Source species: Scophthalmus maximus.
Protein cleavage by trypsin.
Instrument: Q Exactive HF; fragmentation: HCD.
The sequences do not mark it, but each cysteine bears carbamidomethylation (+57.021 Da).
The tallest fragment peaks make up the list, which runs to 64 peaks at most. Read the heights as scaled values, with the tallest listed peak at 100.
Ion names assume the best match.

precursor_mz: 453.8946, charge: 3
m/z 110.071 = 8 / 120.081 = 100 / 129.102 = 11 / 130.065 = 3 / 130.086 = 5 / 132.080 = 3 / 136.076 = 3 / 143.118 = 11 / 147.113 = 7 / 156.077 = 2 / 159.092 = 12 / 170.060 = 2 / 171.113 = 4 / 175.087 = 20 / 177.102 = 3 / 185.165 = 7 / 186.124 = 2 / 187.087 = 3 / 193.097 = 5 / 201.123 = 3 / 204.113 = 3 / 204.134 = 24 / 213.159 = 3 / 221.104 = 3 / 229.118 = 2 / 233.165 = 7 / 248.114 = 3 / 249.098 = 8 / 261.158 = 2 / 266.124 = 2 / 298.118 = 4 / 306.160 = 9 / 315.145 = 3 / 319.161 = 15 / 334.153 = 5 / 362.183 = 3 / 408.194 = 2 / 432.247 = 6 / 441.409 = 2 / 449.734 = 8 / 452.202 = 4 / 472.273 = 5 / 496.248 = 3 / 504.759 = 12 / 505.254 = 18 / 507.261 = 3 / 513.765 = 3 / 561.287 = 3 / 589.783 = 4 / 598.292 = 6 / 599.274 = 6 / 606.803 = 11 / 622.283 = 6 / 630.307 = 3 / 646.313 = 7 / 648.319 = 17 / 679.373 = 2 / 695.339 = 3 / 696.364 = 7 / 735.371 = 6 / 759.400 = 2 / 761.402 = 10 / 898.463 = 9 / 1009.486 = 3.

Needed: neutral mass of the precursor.
In daltons, 1358.662, from (m/z − 1.00728) × 3.

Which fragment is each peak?
110.071 imm H, 120.081 imm F, 129.102 y1-H2O, 130.086 y1-NH3, 147.113 y1, 159.092 imm W, 186.124 y2-H2O, 201.123 internal-IS, 204.134 y2, 229.118 internal-LN[Deamidated], 266.124 internal-QH, 306.160 a2, 315.145 internal-WQ, 319.161 y3, 334.153 b2, 432.247 y4, 449.734 y8++, 452.202 internal-WQH, 504.759 y9-H2O++, 505.254 y9-NH3++, 513.765 y9++, 561.287 y5, 598.292 y10-NH3++, 599.274 b4, 606.803 y10++, 630.307 y6-H2O, 648.319 y6, 761.402 y7, 898.463 y8, 1009.486 y9-NH3

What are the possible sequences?
FWQHISELN[Deamidated]GK, probability 99%

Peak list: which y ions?
y1, y2, y3, y4, y5, y6, y7, y8, y9 and y10.

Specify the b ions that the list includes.
b2 and b4.